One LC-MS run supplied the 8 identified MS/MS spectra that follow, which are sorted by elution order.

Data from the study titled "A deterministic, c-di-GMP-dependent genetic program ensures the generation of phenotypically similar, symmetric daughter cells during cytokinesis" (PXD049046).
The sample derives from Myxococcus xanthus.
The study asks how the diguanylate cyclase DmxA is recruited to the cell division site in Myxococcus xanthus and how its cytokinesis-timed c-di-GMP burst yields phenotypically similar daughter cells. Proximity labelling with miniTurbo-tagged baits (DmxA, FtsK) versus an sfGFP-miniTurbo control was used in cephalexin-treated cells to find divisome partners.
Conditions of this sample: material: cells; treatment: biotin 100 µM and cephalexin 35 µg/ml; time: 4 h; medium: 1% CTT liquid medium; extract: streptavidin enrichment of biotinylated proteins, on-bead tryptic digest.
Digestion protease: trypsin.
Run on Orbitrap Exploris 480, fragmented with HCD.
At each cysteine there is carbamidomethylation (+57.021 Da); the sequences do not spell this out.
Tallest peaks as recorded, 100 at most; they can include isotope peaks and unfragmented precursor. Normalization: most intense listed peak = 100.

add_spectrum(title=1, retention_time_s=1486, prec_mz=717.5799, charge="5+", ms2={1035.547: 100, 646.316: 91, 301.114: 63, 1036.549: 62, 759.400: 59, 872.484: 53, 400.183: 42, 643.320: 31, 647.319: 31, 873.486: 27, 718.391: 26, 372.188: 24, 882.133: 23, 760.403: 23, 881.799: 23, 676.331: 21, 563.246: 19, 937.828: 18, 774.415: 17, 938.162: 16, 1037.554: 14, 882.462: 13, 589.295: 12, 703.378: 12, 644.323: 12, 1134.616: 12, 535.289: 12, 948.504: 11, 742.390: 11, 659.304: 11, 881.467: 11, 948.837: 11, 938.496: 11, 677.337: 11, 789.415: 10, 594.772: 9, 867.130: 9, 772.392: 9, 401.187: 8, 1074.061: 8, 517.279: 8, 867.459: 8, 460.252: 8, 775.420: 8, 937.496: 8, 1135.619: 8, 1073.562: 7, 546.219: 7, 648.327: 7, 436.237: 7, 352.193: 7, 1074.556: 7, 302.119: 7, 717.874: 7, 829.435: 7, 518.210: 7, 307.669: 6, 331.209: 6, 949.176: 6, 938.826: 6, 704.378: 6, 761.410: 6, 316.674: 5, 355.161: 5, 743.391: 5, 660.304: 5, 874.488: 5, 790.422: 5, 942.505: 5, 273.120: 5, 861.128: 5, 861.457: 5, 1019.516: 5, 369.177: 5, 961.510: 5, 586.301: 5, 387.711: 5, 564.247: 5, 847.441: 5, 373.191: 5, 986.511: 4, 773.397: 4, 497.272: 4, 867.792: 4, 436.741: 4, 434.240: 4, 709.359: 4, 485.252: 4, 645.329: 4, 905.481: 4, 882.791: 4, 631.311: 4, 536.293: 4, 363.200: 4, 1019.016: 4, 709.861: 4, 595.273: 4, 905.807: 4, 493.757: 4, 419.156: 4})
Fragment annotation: {"485.252": "y3 +FYR", "586.301": "y4 +T", "643.320": "y5 +G", "742.390": "y6 +V", "986.511": "y8 +PF", "493.757": "y8++", "881.467": "y24+++", "937.496": "y26+++ +PA", "363.200": "b4", "434.240": "b5 +A", "535.289": "b6 +T", "703.378": "b8 +PA", "774.415": "b9 +A", "942.505": "b11 +PA", "517.279": "b6-H2O", "759.400": "b17-H2O++", "369.177": "internal PAAE", "497.272": "internal PAAEK", "536.293": "b6 13C", "644.323": "y5 13C", "645.329": "y5 13C2", "704.378": "b8 13C", "743.391": "y6 13C", "775.420": "b9 13C", "881.799": "y24+++ 13C", "882.133": "y24+++ 13C2", "882.462": "y24+++ 13C3", "937.828": "y26+++ 13C", "938.162": "y26+++ 13C2", "938.496": "y26+++ 13C3"}
Possible identities:
* PPPAATPAAPAPAAEKPVEKPGHQVTSPFVGTFYR (90%)
Theoretical neutral mass: 3582.8623 Da
Share of listed intensity explained: 27%
Cleavages seen: 11 of 34
Species: Myxococcus xanthus
Measured neutral mass: 3582.863 Da
Termini: one end was not made by the enzyme
Order not shown by the fragments: P1-A4, P7-A8, P10-A11, P12-S27, P28-F29, F33-R35

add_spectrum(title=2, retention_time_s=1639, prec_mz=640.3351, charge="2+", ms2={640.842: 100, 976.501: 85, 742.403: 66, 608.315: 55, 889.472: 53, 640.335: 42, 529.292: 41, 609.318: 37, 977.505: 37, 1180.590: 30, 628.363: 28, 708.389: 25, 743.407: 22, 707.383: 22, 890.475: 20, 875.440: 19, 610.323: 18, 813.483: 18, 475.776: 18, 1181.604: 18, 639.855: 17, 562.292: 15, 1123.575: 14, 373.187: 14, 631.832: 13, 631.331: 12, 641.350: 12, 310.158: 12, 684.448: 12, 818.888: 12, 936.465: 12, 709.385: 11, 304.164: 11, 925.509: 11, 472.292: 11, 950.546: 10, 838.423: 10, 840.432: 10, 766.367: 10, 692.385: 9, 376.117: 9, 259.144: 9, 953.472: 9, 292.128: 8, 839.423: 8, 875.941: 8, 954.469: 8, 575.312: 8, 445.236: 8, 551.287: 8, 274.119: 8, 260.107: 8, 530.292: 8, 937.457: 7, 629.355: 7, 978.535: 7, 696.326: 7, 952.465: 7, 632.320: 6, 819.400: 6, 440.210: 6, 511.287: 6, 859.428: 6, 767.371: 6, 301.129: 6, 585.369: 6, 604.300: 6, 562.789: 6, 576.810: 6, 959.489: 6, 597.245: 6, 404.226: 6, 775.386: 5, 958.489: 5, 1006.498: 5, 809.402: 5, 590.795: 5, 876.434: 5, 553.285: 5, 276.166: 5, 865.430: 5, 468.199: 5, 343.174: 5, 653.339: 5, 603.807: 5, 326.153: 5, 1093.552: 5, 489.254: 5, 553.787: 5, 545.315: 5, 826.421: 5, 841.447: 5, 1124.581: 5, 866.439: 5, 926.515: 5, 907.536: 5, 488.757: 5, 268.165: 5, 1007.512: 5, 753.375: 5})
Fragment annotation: {"529.292": "y2 +K[+226.0776]R", "628.363": "y3 +V", "742.403": "y4 +N", "889.472": "y5 +F", "445.236": "y5++", "976.501": "y6 +S", "488.757": "y6++", "1123.575": "y7 +F", "562.292": "y7++", "1180.590": "y8 +G", "590.795": "y8++", "304.164": "b3 +VGF", "553.285": "b8++", "958.489": "y6-H2O", "959.489": "y6-NH3", "373.187": "b4-H2O", "276.166": "a3", "631.331": "prec-H2O++", "631.832": "prec-NH3++", "640.335": "prec++", "274.119": "internal GFS-H2O", "292.128": "internal GFS", "489.254": "y6++ 13C", "530.292": "y2 13C", "553.787": "b8++ 13C", "562.789": "y7++ 13C", "743.407": "y4 13C", "890.475": "y5 13C", "977.505": "y6 13C", "1124.581": "y7 13C"}
Possible identities:
* VGFSFNVK[+226.0776]R (85%)
Theoretical neutral mass: 1278.6543 Da
Share of listed intensity explained: 43%
Cleavages seen: 8 of 8
Measured neutral mass: 1278.656 Da
Order not shown by the fragments: none

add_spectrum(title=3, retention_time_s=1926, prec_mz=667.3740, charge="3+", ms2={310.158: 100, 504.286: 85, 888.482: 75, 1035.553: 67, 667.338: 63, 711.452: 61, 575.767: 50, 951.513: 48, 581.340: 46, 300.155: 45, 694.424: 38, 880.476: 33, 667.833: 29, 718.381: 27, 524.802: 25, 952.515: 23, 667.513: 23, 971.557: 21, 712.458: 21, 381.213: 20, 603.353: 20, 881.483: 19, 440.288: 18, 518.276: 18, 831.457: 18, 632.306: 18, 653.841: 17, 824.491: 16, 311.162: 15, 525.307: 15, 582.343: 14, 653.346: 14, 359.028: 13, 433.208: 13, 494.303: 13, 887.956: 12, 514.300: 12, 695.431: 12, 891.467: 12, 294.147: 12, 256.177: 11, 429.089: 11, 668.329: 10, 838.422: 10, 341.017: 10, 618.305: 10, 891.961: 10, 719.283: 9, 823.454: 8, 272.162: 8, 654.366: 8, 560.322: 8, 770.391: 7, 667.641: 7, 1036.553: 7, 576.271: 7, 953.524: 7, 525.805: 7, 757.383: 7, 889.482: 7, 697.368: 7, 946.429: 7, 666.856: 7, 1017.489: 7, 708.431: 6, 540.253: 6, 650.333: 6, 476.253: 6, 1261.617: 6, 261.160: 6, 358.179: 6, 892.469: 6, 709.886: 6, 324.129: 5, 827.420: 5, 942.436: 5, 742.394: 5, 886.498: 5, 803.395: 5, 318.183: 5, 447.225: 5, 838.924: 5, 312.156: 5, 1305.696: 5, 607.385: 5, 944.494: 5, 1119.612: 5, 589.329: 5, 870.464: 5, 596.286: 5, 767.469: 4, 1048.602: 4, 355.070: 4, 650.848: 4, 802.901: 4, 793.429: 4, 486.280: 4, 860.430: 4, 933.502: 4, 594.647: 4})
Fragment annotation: {"381.213": "y3 +FSK", "494.303": "y4 +L", "607.385": "y5 +I", "708.431": "y6 +T", "823.454": "y7 +D", "880.476": "y8 +G", "951.513": "y9 +A", "476.253": "y9++", "1305.696": "y10 +K[+226.0776]", "653.346": "y10++", "709.886": "y11++ +I", "256.177": "b2 +VR", "581.340": "b5 +PLD", "694.424": "b6 +I", "1048.602": "b7 +K[+226.0776]", "524.802": "b7++", "1119.612": "b8 +A", "560.322": "b8++", "933.502": "y9-H2O", "793.429": "internal PLDIK[+226.0776]", "525.307": "b7++ 13C", "525.805": "b7++ 13C2", "582.343": "b5 13C", "695.431": "b6 13C", "881.483": "y8 13C", "952.515": "y9 13C", "953.524": "y9 13C2"}
Possible identities:
* VRPLDIK[+226.0776]AGDTILFSK at M+1 (90%)
Theoretical neutral mass: 1998.0972 Da
Share of listed intensity explained: 26%
Cleavages seen: 10 of 15
Species: Myxococcus xanthus
Measured neutral mass: 1999.100 Da (M+1 peak)
Order not shown by the fragments: V1-R2, P3-D5, F14-K16

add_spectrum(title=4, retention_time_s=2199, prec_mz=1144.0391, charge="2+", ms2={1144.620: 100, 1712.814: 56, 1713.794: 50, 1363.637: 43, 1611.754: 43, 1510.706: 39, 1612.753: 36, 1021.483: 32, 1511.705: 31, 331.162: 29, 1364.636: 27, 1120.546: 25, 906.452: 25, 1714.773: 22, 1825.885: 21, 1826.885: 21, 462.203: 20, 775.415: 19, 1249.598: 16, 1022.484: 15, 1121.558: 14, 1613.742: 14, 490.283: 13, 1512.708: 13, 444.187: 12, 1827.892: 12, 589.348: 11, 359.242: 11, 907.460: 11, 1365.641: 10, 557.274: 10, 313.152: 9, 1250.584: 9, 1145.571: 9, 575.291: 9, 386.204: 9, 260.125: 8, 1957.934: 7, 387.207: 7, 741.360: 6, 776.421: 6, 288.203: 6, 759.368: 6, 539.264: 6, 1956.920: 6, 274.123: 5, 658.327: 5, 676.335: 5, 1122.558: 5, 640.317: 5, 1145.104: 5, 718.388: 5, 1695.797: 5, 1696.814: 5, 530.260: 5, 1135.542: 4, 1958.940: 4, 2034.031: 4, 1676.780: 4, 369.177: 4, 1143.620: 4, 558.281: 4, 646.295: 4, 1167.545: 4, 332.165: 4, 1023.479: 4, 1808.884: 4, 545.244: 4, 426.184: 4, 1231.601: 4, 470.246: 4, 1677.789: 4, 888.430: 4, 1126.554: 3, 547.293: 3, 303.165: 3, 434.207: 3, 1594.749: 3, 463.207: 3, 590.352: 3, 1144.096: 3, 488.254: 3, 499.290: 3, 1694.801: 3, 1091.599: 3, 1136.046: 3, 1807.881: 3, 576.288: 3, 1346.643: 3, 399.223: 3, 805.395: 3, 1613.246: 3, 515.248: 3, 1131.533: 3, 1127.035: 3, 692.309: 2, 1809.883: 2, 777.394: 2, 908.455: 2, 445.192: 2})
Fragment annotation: {"288.203": "y2 +LR", "359.242": "y3 +A", "490.283": "y4 +M", "589.348": "y5 +V", "718.388": "y6 +E", "775.415": "y7 +G", "906.452": "y8 +M", "1021.483": "y9 +D", "1120.546": "y10 +V", "1249.598": "y11 +E", "1363.637": "y12 +N", "1510.706": "y13 +F", "1611.754": "y14 +T", "1712.814": "y15 +T", "1825.885": "y16 +L", "1956.920": "y17 +M", "260.125": "b3 +STA", "331.162": "b4 +A", "462.203": "b5 +M", "575.291": "b6 +L", "676.335": "b7 +T", "777.394": "b8 +T", "1167.545": "b11 +FNE", "1231.601": "y11-H2O", "1594.749": "y14-NH3", "1694.801": "y15-H2O", "1695.797": "y15-NH3", "1807.881": "y16-H2O", "1808.884": "y16-NH3", "313.152": "b4-H2O", "444.187": "b5-H2O", "557.274": "b6-H2O", "658.327": "b7-H2O", "759.368": "b8-H2O", "303.165": "a4", "434.207": "a5", "547.293": "a6", "1135.542": "prec-NH3++", "274.123": "internal AAM", "387.207": "internal AAML", "332.165": "b4 13C", "445.192": "b5-H2O 13C", "463.207": "b5 13C", "558.281": "b6-H2O 13C", "590.352": "y5 13C", "776.421": "y7 13C", "907.460": "y8 13C", "908.455": "y8 13C2", "1022.484": "y9 13C", "1023.479": "y9 13C2", "1121.558": "y10 13C", "1122.558": "y10 13C2", "1136.046": "prec-NH3++ 13C", "1364.636": "y12 13C", "1365.641": "y12 13C2", "1511.705": "y13 13C", "1512.708": "y13 13C2", "1612.753": "y14 13C", "1696.814": "y15-NH3 13C", "1809.883": "y16-NH3 13C", "1826.885": "y16 13C", "1827.892": "y16 13C2", "1957.934": "y17 13C", "1958.940": "y17 13C2"}
Possible identities:
* STAAMLTTFNEVDMGEVMALR (99%)
Theoretical neutral mass: 2286.0694 Da
Share of listed intensity explained: 71%
Cleavages seen: 17 of 20
Measured neutral mass: 2286.064 Da
Termini: one end was not made by the enzyme
Order not shown by the fragments: S1-A3, L20-R21

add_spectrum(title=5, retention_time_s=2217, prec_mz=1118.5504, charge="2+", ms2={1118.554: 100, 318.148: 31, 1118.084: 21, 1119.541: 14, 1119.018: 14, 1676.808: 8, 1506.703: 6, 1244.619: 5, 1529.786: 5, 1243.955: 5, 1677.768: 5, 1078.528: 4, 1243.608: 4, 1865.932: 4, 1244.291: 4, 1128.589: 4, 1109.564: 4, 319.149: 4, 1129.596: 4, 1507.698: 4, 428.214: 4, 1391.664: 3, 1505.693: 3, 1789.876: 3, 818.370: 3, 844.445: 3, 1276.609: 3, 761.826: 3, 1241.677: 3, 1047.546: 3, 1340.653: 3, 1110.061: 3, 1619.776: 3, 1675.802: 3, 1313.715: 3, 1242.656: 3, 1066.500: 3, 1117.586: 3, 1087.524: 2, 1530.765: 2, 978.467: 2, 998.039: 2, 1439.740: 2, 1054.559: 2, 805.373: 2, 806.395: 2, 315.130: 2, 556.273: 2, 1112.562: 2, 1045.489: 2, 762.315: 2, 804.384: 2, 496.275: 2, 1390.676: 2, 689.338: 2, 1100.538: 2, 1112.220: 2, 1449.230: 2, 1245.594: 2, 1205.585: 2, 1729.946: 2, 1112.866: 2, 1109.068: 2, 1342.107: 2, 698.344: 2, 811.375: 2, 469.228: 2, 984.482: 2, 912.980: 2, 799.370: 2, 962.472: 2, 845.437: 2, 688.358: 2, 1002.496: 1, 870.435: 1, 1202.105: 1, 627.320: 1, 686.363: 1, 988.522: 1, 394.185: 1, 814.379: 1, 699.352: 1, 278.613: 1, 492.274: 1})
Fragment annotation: {"556.273": "y4", "627.320": "y5 +A", "698.344": "y6 +A", "870.435": "y8 +TA", "984.482": "y9 +N", "1243.608": "y12 +GTT", "1390.676": "y13 +F", "1505.693": "y14 +D", "1675.802": "y16 +GI", "844.445": "b9", "315.130": "b4-H2O", "428.214": "b5-H2O", "699.352": "y6 13C", "1244.619": "y12 13C", "1506.703": "y14 13C", "1507.698": "y14 13C2", "1676.808": "y16 13C"}
Possible identities:
* STGSILGIDFGTTNTAAAFFDK at M+2 (90%)
Theoretical neutral mass: 2233.0903 Da
Share of listed intensity explained: 14%
Cleavages seen: 9 of 21
Measured neutral mass: 2235.086 Da (M+2 peak)
Order not shown by the fragments: S1-L6, G7-I8, G11-T13, T15-A16, F19-K22

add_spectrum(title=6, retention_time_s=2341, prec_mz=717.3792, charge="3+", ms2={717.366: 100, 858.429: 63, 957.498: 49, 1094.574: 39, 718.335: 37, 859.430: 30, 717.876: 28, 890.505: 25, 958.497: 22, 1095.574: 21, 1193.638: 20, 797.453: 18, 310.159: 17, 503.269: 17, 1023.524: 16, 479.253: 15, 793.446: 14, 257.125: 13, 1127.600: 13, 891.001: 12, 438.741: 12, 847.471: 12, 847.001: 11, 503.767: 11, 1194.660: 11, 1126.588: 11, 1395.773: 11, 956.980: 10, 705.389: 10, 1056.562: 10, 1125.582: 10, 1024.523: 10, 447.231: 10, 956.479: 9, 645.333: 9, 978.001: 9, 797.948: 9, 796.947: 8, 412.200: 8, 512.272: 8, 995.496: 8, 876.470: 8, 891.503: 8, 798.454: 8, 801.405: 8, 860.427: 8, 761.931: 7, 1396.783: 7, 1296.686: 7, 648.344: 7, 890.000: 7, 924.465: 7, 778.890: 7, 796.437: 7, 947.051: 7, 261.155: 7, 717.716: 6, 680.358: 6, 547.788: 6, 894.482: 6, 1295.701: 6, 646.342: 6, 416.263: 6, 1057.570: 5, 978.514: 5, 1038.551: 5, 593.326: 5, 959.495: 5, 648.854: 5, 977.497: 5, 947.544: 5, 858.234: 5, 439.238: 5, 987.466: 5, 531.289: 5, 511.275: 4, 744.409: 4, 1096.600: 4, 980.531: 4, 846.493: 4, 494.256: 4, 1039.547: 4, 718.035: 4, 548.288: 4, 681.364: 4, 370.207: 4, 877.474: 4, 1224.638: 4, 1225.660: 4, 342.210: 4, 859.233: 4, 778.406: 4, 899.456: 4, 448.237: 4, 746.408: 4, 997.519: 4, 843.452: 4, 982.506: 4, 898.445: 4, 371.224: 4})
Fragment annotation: {"261.155": "y2 +NK", "447.231": "y3 +W", "801.405": "y4 +K[+226.0776]", "858.429": "y5 +G", "957.498": "y6 +V", "479.253": "y6++", "1056.562": "y7 +V", "1127.600": "y8 +A", "977.497": "y16++", "593.326": "b6", "680.358": "b7 +S", "793.446": "b8 +I", "894.482": "b9 +T", "1023.524": "b10 +E", "1094.574": "b11 +A", "1193.638": "b12 +V", "876.470": "b9-H2O", "843.452": "b15-H2O++", "494.256": "internal PPLGE", "448.237": "y3 13C", "681.364": "b7 13C", "859.430": "y5 13C", "860.427": "y5 13C2", "877.474": "b9-H2O 13C", "958.497": "y6 13C", "959.495": "y6 13C2", "978.001": "y16++ 13C", "1024.523": "b10 13C", "1057.570": "y7 13C", "1095.574": "b11 13C"}
Possible identities:
* VPPLGESITEAVVGK[+226.0776]WNK (90%)
Theoretical neutral mass: 2149.1242 Da
Share of listed intensity explained: 39%
Cleavages seen: 12 of 17
Measured neutral mass: 2149.116 Da
Order not shown by the fragments: V1-P2, P3-E6, N17-K18

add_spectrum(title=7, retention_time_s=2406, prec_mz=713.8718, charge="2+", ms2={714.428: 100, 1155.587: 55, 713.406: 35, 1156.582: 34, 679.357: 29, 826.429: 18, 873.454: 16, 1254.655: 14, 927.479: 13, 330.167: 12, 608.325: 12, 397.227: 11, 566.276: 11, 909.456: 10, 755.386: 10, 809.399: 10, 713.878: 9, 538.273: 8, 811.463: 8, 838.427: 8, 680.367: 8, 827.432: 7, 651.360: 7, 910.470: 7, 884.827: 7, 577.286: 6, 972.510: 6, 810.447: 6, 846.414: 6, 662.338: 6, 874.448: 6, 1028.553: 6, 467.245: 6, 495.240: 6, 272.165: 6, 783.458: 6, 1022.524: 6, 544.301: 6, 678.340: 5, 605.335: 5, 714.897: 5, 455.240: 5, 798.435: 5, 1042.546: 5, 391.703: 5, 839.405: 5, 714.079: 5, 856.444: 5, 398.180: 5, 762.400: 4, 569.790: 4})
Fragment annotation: {"272.165": "y3 +VPG", "566.276": "b5", "679.357": "b6 +L", "826.429": "b7 +F", "927.479": "b8 +T", "1155.587": "b10 +LD", "1254.655": "b11 +V", "662.338": "b6-NH3", "809.399": "b7-NH3", "909.456": "b8-H2O", "651.360": "a6", "798.435": "a7", "713.878": "prec++", "330.167": "internal TLD", "397.227": "internal PWL", "495.240": "internal PNPW", "608.325": "internal PNPWL", "755.386": "internal PNPWLF", "680.367": "b6 13C", "827.432": "b7 13C", "1156.582": "b10 13C"}
Possible identities:
* APNPWLFTLDVPG (99%)
Theoretical neutral mass: 1425.7293 Da
Share of listed intensity explained: 49%
Cleavages seen: 6 of 12
Measured neutral mass: 1425.729 Da
Termini: one end was not made by the enzyme
Order not shown by the fragments: A1-W5, L9-D10, P12-G13

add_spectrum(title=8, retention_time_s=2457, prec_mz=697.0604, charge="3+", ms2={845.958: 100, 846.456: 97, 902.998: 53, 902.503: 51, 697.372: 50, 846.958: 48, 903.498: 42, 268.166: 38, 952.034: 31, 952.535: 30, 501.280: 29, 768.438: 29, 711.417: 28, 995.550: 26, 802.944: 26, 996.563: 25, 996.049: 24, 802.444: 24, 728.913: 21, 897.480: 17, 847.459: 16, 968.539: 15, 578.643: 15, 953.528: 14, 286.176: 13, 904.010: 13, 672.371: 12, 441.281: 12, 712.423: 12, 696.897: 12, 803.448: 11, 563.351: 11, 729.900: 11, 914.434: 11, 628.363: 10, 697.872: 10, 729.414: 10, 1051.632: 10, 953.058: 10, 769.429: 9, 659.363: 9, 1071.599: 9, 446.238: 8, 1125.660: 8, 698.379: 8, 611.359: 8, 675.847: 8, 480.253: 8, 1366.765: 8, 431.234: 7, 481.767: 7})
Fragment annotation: {"628.363": "y3 +K[+226.0776]VR", "672.371": "y9++", "728.913": "y10++ +I", "802.444": "y11++ +F", "845.958": "y12++ +S", "902.503": "y13++ +I", "952.034": "y14++ +V", "995.550": "y15++ +S", "286.176": "b3 +VSV", "268.166": "b3-H2O", "729.414": "y10++ 13C", "802.944": "y11++ 13C", "803.448": "y11++ 13C2", "846.456": "y12++ 13C", "846.958": "y12++ 13C2", "847.459": "y12++ 13C3", "902.998": "y13++ 13C", "903.498": "y13++ 13C2", "952.535": "y14++ 13C", "996.049": "y15++ 13C"}
Possible identities:
* VSVISFIFSRPLDK[+226.0776]VR (85%)
Theoretical neutral mass: 2088.1554 Da
Share of listed intensity explained: 62%
Cleavages seen: 8 of 15
Measured neutral mass: 2088.159 Da
Order not shown by the fragments: F8-D13, K14-R16